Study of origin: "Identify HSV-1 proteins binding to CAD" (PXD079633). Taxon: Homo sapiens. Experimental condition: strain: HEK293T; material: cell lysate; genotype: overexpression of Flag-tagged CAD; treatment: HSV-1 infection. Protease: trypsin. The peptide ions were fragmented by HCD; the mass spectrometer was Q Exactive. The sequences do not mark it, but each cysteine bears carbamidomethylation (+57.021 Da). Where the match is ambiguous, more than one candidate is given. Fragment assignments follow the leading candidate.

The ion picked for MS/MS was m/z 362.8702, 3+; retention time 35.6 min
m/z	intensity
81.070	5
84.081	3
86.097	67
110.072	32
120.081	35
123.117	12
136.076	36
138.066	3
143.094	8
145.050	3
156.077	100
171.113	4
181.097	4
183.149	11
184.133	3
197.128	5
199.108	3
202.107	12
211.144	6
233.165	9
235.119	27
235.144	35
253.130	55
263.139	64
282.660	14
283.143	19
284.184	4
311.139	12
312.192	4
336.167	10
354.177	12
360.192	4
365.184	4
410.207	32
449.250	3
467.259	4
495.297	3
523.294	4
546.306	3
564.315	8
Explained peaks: 156.077: y1; 253.130: y2; 354.177: y3; 467.259: y4; 564.315: y5; 282.660: y5²⁺; 263.139: b2; 410.207: b3; 523.294: b4; 138.066: y1-H2O; 235.119: y2-H2O; 336.167: y3-H2O; 449.250: y4-H2O; 546.306: y5-H2O; 235.144: a2; 495.297: a4; 171.113: int(TP-CO); 181.097: int(TP-H2O); 183.149: int(LP-CO); 199.108: int(TP); 211.144: int(LP); 283.143: int(YF-CO); 311.139: int(YF); 312.192: int(PIT); 86.097: immonium L/I; 110.072: immonium H; 120.081: immonium F; 136.076: immonium Y
Likeliest peptide: VYFLPITPH
Confidence in the match: confident
Modified residues: none | Molecular formula: C55H79N11O12 | Theoretical neutral mass: 1085.5910 Da | Precursor mass error: -2.0 ppm | Explained intensity: 89% | Bonds covered: 7 of 8 | Protein match: Multifunctional protein CAD (CAD, P27708) | Protein's organism: Homo sapiens | Cleavage: one end was not made by the enzyme